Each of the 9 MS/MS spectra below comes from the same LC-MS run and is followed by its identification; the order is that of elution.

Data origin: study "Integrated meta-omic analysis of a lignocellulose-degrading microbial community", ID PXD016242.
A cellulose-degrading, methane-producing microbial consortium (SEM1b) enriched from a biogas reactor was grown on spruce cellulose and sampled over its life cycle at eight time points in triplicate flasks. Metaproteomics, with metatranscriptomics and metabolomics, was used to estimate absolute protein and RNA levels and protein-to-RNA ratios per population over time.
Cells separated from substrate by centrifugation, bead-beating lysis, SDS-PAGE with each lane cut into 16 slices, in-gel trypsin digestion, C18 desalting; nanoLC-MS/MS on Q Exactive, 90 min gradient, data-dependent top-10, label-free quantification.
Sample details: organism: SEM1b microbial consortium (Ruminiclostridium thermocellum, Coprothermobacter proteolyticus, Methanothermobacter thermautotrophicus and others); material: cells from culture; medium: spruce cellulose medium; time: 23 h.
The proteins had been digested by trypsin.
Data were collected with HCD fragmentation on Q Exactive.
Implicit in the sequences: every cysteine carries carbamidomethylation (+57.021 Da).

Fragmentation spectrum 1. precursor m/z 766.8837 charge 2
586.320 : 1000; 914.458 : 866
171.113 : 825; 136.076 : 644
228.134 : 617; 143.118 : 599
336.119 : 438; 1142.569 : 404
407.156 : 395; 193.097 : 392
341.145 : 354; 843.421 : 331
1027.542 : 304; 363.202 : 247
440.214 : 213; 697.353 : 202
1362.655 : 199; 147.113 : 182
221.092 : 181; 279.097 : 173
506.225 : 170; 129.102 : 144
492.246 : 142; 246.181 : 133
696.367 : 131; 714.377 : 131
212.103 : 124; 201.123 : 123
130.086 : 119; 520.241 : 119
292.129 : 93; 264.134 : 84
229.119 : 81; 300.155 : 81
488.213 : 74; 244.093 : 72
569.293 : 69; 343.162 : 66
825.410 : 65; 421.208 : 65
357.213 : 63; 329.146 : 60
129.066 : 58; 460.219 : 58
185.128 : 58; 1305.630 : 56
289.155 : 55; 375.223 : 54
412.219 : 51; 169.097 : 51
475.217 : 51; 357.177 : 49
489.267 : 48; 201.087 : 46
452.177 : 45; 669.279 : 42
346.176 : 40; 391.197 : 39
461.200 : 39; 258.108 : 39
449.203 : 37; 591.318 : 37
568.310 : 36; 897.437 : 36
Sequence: VAGYDIAEQPNEVK
Confidence in the match: very strong, 99%
Also possible: none close
Fragment ions: y1 at 147.113, y2 at 246.181, y3 at 375.223, y4 at 489.267, y5 at 586.320, y6 at 714.377, y7 at 843.421, y8 at 914.458, y9 at 1027.542, y10 at 1142.569, y11 at 1305.630, y12 at 1362.655, b2 at 171.113, b3 at 228.134, b4 at 391.197, b5 at 506.225, y1-H2O at 129.102, y1-NH3 at 130.086, y3-H2O at 357.213, y5-H2O at 568.310, y5-NH3 at 569.293, y6-H2O at 696.367, y6-NH3 at 697.353, y7-H2O at 825.410, y8-NH3 at 897.437, b5-H2O at 488.213, a2 at 143.118, a4 at 363.202, internal AG at 129.066, internal IA at 185.128, internal GY-CO at 193.097, internal AE at 201.087, internal DI-CO at 201.123, internal PN at 212.103, internal GY at 221.092, internal DI at 229.119, internal NE at 244.093, internal EQ at 258.108, internal YD at 279.097, internal AGY at 292.129, internal DIA at 300.155, internal AEQ at 329.146, internal GYD at 336.119, internal PNE at 341.145, internal NEV at 343.162, internal AGYD at 407.156, internal PNEV at 440.214, internal GYDI at 449.203, imm(Y) at 136.076

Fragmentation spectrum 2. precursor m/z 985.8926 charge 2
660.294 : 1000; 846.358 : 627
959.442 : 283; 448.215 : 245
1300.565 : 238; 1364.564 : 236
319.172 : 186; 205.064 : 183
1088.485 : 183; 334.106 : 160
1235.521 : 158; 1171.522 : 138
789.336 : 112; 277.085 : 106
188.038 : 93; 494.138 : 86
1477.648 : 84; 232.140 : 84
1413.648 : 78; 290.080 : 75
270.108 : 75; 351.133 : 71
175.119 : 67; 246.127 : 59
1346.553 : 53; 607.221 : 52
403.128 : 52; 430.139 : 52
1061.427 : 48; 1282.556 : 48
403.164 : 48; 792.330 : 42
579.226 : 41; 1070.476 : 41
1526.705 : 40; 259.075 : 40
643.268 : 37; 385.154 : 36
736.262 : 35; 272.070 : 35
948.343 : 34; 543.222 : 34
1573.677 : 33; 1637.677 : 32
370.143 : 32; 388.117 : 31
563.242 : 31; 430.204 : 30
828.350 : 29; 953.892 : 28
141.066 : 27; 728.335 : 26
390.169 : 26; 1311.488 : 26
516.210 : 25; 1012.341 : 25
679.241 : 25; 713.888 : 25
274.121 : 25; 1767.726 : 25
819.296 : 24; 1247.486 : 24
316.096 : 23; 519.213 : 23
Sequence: GM[+15.9949]ECIEM[+15.9949]ELGEPDESGR
Confidence in the match: very strong, 99%
Also possible: none close
Fragment ions: y1 at 175.119, y2 at 232.140, y3 at 319.172, y4 at 448.215, y5 at 563.242, y6 at 660.294, y7 at 789.336, y8 at 846.358, y9 at 959.442, y10 at 1088.485, y11 at 1235.521, y12 at 1364.564, y13 at 1477.648, y14 at 1637.677, b2 at 205.064, b3 at 334.106, b4 at 494.138, b5 at 607.221, b6 at 736.262, b8 at 1012.341, b11 at 1311.488, y4-H2O at 430.204, y6-NH3 at 643.268, y8-H2O at 828.350, y10-H2O at 1070.476, y11-CH4SO at 1171.522, y12-CH4SO at 1300.565, y12-H2O at 1346.553, y13-CH4SO at 1413.648, y14-CH4SO at 1573.677, b2-CH4SO at 141.066, b3-CH4SO at 270.108, b3-H2O at 316.096, b4-CH4SO at 430.139, b5-CH4SO at 543.222, b7-CH4SO at 819.296, b8-CH4SO at 948.343, b9-CH4SO at 1061.427, b11-CH4SO at 1247.486, a5 at 579.226, precursor-CH4SO++ at 953.892, internal CI-CO at 246.127, internal M[+15.9949]E-H2O at 259.075, internal EC-H2O at 272.070, internal CI at 274.121, internal M[+15.9949]E at 277.085, internal EC at 290.080, internal ECI-H2O at 385.154, internal IEM[+15.9949] at 390.169, internal ECI at 403.164, internal IEM[+15.9949]E at 519.213

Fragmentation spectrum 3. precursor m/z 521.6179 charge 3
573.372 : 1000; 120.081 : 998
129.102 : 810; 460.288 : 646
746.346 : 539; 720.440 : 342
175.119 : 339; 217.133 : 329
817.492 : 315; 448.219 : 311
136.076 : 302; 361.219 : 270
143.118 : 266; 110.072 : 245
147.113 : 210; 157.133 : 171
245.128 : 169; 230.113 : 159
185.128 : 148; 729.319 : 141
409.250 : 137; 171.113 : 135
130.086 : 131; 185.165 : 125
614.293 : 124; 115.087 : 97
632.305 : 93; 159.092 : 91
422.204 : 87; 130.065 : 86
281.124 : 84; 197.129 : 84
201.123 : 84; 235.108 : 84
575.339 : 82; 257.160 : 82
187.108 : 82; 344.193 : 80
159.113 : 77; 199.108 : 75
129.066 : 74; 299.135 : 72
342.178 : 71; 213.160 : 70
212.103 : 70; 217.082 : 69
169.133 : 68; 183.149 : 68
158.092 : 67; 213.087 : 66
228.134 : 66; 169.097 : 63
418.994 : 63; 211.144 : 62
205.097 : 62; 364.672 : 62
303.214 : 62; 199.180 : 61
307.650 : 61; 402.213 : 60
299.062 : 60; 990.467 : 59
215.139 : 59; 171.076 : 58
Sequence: KFGDPSNPFLVSVR
Confidence in the match: very strong, 99%
Also possible: none close
Fragment ions: y1 at 175.119, y3 at 361.219, y4 at 460.288, y5 at 573.372, y6 at 720.440, y7 at 817.492, y7++ at 409.250, b4 at 448.219, b6 at 632.305, b7 at 746.346, b8++ at 422.204, b9 at 990.467, y1-NH3 at 158.092, y2-NH3 at 257.160, y3-NH3 at 344.193, b6-H2O at 614.293, b6-H2O++ at 307.650, b7-NH3 at 729.319, b7-H2O++ at 364.672, internal VS-CO at 159.113, internal VS-H2O at 169.097, internal LV-CO at 185.165, internal VS at 187.108, internal FG at 205.097, internal NP at 212.103, internal DP at 213.087, internal LV at 213.160, internal PF-CO at 217.133, internal PF at 245.128, internal PSN-H2O at 281.124, internal PSN at 299.135, imm(F) at 120.081

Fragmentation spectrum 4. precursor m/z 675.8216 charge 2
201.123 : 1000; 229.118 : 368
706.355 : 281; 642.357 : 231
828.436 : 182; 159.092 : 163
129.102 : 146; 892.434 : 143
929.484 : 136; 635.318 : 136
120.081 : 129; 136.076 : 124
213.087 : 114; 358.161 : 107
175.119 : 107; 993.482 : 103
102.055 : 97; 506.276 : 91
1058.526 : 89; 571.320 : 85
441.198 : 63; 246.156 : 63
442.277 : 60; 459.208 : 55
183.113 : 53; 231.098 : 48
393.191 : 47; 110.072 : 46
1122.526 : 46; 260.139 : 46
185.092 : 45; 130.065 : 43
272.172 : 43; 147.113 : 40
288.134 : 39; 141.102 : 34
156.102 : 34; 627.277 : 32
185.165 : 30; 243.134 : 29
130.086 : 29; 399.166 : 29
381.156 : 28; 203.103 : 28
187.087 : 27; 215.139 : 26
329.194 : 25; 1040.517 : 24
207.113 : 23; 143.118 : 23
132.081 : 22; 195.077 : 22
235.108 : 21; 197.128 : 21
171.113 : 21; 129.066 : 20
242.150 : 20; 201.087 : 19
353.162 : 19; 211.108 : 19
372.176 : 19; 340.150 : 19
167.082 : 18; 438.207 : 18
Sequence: DIETWAEIM[+15.9949]AR
Confidence in the match: very strong, 99%
Also possible: none close
Fragment ions: y1 at 175.119, y2 at 246.156, y3 at 393.191, y4 at 506.276, y5 at 635.318, y6 at 706.355, y7 at 892.434, y8 at 993.482, y9 at 1122.526, b2 at 229.118, b3 at 358.161, b4 at 459.208, y3-CH4SO at 329.194, y4-CH4SO at 442.277, y5-CH4SO at 571.320, y6-CH4SO at 642.357, y7-CH4SO at 828.436, y7-NH3++ at 438.207, y8-CH4SO at 929.484, y9-CH4SO at 1058.526, b2-H2O at 211.108, b3-H2O at 340.150, b4-H2O at 441.198, b5-H2O at 627.277, a2 at 201.123, internal AE at 201.087, internal ET-CO at 203.103, internal ET-H2O at 213.087, internal IE-CO at 215.139, internal ET at 231.098, internal IE at 243.134, internal TW-CO at 260.139, internal TW at 288.134, imm(E) at 102.055, imm(W) at 159.092

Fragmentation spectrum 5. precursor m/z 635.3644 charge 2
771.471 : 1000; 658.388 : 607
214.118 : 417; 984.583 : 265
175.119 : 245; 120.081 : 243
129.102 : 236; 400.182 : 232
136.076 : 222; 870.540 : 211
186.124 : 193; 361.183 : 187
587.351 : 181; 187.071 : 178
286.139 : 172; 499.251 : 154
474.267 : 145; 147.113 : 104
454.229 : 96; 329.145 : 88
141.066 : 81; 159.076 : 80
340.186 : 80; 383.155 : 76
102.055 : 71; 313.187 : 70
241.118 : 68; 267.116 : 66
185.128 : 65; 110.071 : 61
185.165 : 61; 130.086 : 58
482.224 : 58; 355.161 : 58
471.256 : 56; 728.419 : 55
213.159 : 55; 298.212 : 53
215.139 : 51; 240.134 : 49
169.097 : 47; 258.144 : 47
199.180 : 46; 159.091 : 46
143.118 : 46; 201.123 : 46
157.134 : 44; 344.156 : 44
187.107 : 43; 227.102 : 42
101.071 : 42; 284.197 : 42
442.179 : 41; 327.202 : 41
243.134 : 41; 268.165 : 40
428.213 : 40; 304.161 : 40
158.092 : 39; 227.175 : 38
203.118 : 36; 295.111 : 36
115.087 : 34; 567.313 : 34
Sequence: ADVNVIALIGER
Confidence in the match: very strong, 99%
Also possible: none close
Fragment ions: y1 at 175.119, y2 at 304.161, y3 at 361.183, y4 at 474.267, y5 at 587.351, y6 at 658.388, y7 at 771.471, y8 at 870.540, y9 at 984.583, b2 at 187.071, b3 at 286.139, b4 at 400.182, b5 at 499.251, y1-NH3 at 158.092, y3-NH3 at 344.156, b4-NH3 at 383.155, b5-NH3 at 482.224, a2 at 159.076, a3 at 258.144, a5 at 471.256, internal IA-CO at 157.134, internal IA at 185.128, internal VI-CO at 185.165, internal VN-CO at 186.124, internal LI-CO at 199.180, internal VI at 213.159, internal VN at 214.118, internal LI at 227.175, internal VIA at 284.197, internal IAL at 298.212, internal VNV at 313.187, internal NVI at 327.202, internal DVN at 329.145, internal DVNV at 428.213, imm(E) at 102.055

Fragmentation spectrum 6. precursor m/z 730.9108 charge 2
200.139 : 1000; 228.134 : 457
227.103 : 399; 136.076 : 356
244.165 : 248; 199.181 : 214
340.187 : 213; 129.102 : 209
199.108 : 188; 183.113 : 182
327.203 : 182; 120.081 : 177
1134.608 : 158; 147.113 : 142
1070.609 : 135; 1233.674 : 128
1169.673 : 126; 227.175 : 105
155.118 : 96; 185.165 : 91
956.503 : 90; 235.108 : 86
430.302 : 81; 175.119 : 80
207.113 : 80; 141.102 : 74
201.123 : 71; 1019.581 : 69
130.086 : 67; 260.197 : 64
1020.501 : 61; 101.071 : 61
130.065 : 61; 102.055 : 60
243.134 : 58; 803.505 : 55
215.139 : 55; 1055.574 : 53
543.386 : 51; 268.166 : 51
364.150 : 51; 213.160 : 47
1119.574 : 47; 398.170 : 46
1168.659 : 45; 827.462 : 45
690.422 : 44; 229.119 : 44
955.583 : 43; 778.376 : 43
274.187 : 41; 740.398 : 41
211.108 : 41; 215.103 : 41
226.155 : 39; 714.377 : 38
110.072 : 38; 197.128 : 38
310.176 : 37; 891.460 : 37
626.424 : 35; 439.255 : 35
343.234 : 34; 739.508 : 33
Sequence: NLVDSEIM[+15.9949]LGLLK
Confidence in the match: very strong, 99%
Also possible: none close
Fragment ions: y1 at 147.113, y2 at 260.197, y4 at 430.302, y5 at 543.386, y6 at 690.422, y7 at 803.505, y9 at 1019.581, y10 at 1134.608, y11 at 1233.674, b2 at 228.134, b3 at 327.203, y1-H2O at 129.102, y1-NH3 at 130.086, y6-CH4SO at 626.424, y7-CH4SO at 739.508, y9-CH4SO at 955.583, y10-CH4SO at 1070.609, y11-CH4SO at 1169.673, b2-NH3 at 211.108, b3-NH3 at 310.176, a2 at 200.139, imm(E) at 102.055

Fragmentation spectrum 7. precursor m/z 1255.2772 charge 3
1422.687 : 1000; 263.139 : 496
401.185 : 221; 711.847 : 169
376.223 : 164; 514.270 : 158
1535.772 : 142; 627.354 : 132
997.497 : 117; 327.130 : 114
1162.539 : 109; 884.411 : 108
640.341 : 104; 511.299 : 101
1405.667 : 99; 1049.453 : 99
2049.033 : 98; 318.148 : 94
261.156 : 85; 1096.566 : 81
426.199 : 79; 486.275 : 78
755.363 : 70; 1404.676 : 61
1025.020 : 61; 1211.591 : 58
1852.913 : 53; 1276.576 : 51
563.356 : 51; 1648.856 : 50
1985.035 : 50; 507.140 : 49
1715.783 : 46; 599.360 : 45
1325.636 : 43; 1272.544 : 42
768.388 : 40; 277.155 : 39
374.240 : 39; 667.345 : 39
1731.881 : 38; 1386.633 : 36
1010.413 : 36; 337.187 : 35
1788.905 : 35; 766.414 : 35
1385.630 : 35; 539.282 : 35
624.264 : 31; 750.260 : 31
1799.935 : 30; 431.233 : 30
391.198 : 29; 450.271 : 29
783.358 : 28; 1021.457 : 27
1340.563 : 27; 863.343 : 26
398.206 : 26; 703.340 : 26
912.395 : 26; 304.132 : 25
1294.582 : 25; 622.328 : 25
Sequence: VYIFSGVM[+15.9949]EDDITTGAPVGM[+15.9949]IIPNDVIEDEHINK
Confidence in the match: very strong, 99%
Also possible: none close
Fragment ions: y2 at 261.156, y3 at 374.240, y4 at 511.299, y5 at 640.341, y6 at 755.363, y7 at 884.411, y8 at 997.497, y9 at 1096.566, y10 at 1211.591, y11 at 1325.636, y12 at 1422.687, y12++ at 711.847, y13 at 1535.772, y13++ at 768.388, y14 at 1648.856, y16 at 1852.913, y18 at 2049.033, y18++ at 1025.020, b2 at 263.139, b3 at 376.223, b6 at 667.345, b7 at 766.414, b11 at 1272.544, b12 at 1385.630, b16 at 1715.783, y5-H2O at 622.328, y12-H2O at 1404.676, y12-NH3 at 1405.667, y12-NH3++ at 703.340, y16-CH4SO at 1788.905, y18-CH4SO at 1985.035, internal YI at 277.155, internal GVM[+15.9949] at 304.132, internal GM[+15.9949]I at 318.148, internal PND at 327.130, internal FSGV at 391.198, internal PVGM[+15.9949] at 401.185, internal PNDV at 426.199, internal GM[+15.9949]II at 431.233, internal M[+15.9949]EDD at 507.140, internal PVGM[+15.9949]I at 514.270, internal PNDVI at 539.282, internal PVGM[+15.9949]II at 627.354, b12 isotope at 1386.633

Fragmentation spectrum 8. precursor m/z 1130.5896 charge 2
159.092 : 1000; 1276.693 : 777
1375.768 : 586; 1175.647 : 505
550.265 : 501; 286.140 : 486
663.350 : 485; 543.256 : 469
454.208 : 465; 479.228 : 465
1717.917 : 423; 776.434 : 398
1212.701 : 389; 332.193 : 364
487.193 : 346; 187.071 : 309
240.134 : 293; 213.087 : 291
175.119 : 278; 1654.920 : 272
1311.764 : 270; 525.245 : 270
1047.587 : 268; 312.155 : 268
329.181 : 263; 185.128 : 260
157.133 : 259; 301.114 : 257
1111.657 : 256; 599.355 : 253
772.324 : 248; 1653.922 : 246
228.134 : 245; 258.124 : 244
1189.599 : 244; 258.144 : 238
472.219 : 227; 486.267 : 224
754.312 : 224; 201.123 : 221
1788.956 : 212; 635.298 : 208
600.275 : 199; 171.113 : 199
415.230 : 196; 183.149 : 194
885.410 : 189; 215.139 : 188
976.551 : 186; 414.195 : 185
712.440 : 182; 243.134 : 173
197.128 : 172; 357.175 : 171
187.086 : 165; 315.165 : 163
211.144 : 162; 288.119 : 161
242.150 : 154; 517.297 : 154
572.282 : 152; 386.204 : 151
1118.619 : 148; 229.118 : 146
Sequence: EGVWAGGDIVTGSATVILAMGAGK
Confidence in the match: strong, 90%
Also possible: none close
Fragment ions: y4 at 332.193, y12 at 1118.619, y13 at 1175.647, y14 at 1276.693, y15 at 1375.768, y19 at 1717.917, y20 at 1788.956, b2 at 187.071, b3 at 286.140, b4 at 472.219, b5 at 543.256, b6 at 600.275, b8 at 772.324, b9 at 885.410, y4-NH3 at 315.165, b4-H2O at 454.208, b5-H2O at 525.245, b8-H2O at 754.312, a3 at 258.144, a6 at 572.282, internal LA-CO at 157.133, internal LA at 185.128, internal VT at 201.123, internal DI at 229.118, internal WA at 258.124, internal AGGD at 301.114, imm(W) at 159.092

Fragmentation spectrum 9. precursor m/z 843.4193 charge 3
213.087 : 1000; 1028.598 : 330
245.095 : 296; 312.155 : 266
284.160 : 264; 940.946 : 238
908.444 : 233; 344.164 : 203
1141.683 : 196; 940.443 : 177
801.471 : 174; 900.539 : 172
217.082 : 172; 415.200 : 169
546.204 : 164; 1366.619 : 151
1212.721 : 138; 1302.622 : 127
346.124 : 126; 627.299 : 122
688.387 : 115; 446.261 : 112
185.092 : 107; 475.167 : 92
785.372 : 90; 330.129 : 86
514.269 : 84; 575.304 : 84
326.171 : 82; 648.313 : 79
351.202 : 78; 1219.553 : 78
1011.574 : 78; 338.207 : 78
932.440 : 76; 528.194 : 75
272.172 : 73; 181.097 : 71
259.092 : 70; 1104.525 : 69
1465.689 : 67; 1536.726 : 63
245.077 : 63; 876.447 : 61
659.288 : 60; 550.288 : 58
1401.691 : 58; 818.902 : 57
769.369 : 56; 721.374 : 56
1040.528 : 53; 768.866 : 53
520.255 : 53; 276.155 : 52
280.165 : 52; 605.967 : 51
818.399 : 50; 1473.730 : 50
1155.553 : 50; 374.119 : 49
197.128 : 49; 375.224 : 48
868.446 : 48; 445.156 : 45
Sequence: [-17.0265]-QILPDVPM[+15.9949]VAVFDTAFHQTM[+15.9949]PR
Confidence in the match: very strong, 99%
Also possible: none close
Fragment ions: y2 at 272.172, y4 at 520.255, y5 at 648.313, y6 at 785.372, y7 at 932.440, y9 at 1104.525, y10 at 1219.553, y11 at 1366.619, y12 at 1465.689, y13 at 1536.726, y13++ at 768.866, y14++ at 818.399, y16++ at 940.443, b3 at 338.207, b5 at 550.288, y6-CH4SO at 721.374, y7-CH4SO at 868.446, y9-CH4SO at 1040.528, y10-CH4SO at 1155.553, y11-CH4SO at 1302.622, y12-CH4SO at 1401.691, y16-CH4SO++ at 908.444, a2 at 197.128, y13++ isotope at 769.369, y14++ isotope at 818.902, y16++ isotope at 940.946
Probably co-isolated: TDEEAIQVILEAVEK, 2+, precursor 843.95. Ions: b2 at 217.082, y2 at 276.155, b3 at 346.124, y3 at 375.224, y4 at 446.261, b4 at 475.167, b5 at 546.204, y5 at 575.304, b6 at 659.288, y6 at 688.387, y7 at 801.471, y8 at 900.539, y9 at 1028.598, y10 at 1141.683, y11 at 1212.721